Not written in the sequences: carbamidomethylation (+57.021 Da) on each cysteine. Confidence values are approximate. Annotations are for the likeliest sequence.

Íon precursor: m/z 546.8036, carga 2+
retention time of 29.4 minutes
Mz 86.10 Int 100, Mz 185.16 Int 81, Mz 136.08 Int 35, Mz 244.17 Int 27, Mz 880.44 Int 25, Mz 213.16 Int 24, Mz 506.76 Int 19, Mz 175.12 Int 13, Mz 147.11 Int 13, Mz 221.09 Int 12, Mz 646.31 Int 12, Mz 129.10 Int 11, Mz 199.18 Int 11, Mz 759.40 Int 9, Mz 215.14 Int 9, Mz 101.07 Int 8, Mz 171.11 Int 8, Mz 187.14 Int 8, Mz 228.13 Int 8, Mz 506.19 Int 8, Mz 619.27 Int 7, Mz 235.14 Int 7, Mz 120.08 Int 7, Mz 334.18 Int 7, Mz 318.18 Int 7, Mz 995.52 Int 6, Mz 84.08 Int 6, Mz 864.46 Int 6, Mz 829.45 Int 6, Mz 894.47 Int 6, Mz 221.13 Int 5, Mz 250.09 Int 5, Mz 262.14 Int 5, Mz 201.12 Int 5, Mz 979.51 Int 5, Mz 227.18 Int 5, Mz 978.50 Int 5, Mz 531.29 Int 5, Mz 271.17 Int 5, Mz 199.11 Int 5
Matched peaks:
- imm. K-NH3, 84.08
- imm. L/I, 86.10
- y1-H2O, 129.10
- imm. Y, 136.08
- y1, 147.11
- a2, 185.16
- int(TI-CO), 187.14
- b2, 213.16
- int(TI), 215.14
- y2, 244.17
- y8, 880.44
- y9, 979.51
First choice: LVSGDYTIPK [high, 90%]
Formula: C50H81N11O16; Error: +5.8 ppm; Explained intensity: 62%; Backbone bonds with an ion: 4 of 9; Protein's organism: Psylliodes chrysocephalus; Residues whose order the peaks leave open: S3-I8

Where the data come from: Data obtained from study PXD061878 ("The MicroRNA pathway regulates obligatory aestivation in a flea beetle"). Sample: Psylliodes chrysocephalus. Recorded for this sample: material: whole body, adult females (pool of 4). The digestion used trypsin. Setup: Q Exactive, HCD.